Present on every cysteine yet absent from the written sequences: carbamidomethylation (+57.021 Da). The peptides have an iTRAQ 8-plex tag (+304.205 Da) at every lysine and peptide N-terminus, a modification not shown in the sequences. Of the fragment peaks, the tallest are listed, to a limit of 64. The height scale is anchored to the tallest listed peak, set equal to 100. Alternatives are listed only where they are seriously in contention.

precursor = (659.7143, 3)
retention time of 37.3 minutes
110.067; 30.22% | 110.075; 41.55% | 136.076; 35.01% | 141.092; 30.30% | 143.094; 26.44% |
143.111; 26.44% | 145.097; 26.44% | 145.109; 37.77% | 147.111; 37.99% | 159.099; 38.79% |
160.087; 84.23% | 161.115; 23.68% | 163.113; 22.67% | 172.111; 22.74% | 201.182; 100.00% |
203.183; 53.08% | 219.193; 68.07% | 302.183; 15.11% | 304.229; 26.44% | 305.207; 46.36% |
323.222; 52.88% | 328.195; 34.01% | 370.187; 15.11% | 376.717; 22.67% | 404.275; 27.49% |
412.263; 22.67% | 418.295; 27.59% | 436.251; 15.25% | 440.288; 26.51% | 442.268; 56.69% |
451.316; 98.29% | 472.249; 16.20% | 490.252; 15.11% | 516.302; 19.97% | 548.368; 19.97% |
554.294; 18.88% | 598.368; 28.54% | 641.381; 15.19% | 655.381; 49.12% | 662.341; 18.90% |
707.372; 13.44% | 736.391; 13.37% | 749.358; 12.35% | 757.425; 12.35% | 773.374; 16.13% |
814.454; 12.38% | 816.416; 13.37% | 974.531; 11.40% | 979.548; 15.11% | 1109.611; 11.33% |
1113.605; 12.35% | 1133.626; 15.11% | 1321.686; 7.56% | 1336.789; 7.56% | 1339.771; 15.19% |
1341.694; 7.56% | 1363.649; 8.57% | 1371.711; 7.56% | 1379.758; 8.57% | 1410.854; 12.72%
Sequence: HVNPVQALSEFK
Estimated confidence: very high
Alternative assignments: none found
Explained intensity: 19%
Bonds covered: 7 of 11
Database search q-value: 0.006
Protein: Catenin alpha-1 (Ctnna1, P26231)
Taxon: Mus musculus
Measured neutral mass: 1976.121 Da
Interpreted peaks: 328.195 (b_3^2+) | 376.717 (b_4^2+) | 442.268 (b_1) | 451.316 (y_1) | 655.381 (b_3) | 814.454 (y_4) | 979.548 (b_6) | 1109.611 (y_7-17) | 1379.758 (b_10)

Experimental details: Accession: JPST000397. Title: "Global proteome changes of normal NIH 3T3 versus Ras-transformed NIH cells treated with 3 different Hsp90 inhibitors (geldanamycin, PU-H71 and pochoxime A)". The sample was obtained from Mus musculus. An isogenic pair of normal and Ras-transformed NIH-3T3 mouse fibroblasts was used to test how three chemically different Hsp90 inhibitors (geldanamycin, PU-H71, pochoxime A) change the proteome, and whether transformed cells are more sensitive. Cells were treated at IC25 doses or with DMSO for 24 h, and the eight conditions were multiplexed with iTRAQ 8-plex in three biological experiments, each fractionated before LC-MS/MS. Conditions of this sample: material: cultured fibroblast cells; time: 24 h treatment; medium: DMEM with 10% fetal bovine serum; mixed in run: normal NIH-3T3 and Ras-transformed NIH-3T3 cells treated with vehicle (DMSO), geldanamycin, PU-H71 or pochoxime A. The protein sample was treated with trypsin for digestion. For these measurements the instrument was TripleTOF 5600.